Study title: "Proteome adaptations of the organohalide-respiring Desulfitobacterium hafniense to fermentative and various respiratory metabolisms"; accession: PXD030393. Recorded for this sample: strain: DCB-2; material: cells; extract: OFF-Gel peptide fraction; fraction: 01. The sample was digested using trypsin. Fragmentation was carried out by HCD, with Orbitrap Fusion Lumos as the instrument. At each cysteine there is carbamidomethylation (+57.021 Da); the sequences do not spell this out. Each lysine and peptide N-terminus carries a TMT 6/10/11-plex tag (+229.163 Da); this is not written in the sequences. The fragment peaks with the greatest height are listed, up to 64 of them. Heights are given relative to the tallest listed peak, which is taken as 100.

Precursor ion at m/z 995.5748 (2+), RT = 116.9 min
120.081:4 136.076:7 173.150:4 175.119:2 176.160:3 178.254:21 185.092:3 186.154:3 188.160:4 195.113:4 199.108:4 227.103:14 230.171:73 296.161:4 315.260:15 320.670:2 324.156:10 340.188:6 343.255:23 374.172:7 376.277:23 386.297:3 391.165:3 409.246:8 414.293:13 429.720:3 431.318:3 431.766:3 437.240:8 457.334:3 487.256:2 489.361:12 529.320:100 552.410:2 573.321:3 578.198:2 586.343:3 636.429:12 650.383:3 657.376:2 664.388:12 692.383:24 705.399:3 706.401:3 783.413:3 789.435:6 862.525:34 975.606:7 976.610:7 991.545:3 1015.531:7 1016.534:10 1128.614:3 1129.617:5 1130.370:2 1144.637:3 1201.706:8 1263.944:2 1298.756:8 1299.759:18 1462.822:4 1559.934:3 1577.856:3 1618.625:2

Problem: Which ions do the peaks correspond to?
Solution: y1 at 376.277, y2 at 489.361, y3 at 636.429, y5 at 862.525, y6 at 975.606, y8 at 1201.706, y9 at 1298.756, b1 at 343.255, b2 at 414.293, b3 at 529.320, b4 at 692.383, b5 at 789.435, b7 at 1015.531, b8 at 1128.614, a1 at 315.260, a2 at 386.297, a4 at 664.388, internal-PP at 195.113, internal-PE-CO at 199.108, internal-PE at 227.103, internal-PPE at 324.156, internal-PEL at 340.188, internal-PEF at 374.172, internal-PPEL at 437.240, internal-LPEF at 487.256, Imm-F at 120.081, Imm-Y at 136.076, tag ion at 230.171, y6+i at 976.610

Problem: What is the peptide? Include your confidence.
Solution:
  LADYPPELPEFLK, 99%

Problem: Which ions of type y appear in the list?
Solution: y1, y2, y3, y5, y6, y8 and y9.

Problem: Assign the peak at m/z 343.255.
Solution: Peak m/z 343.255 -> b1: the first residue (L), charge 1+.

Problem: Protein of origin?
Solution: RNA polymerase, sigma 54 subunit, RpoN (Dhaf_4719, B8FXW3), residues 202 to 214.